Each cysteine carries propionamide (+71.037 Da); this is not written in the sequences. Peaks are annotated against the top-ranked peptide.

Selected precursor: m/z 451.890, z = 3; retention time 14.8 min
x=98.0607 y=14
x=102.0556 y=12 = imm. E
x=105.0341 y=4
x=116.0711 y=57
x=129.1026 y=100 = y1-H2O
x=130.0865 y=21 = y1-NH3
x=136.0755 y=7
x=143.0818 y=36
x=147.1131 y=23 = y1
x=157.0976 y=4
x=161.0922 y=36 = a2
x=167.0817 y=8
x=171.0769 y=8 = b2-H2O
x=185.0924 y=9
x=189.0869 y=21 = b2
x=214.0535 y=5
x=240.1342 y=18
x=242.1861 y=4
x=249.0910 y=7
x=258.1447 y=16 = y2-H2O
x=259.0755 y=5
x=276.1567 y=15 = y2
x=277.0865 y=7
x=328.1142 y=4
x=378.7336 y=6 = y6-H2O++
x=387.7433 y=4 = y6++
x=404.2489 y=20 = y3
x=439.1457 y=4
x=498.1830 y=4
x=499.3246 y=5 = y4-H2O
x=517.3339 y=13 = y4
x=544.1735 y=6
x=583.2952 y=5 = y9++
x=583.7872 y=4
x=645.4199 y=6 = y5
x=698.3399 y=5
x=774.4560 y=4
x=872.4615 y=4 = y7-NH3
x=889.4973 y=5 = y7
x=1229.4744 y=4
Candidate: STM(ox)EDEKIKEK (confident, 99%)
Mods: oxidation on M3 | Elemental formula: C55H96N14O23S | Calculated monoisotopic mass: 1352.6493 Da | Bonds covered: 8 of 10 | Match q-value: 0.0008 | Order not shown by the fragments: S1-T2, M3-E4

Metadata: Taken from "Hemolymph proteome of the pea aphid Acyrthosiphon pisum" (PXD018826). Sample: Acyrthosiphon pisum. Digest: trypsin. The instrument in this experiment was Q Exactive.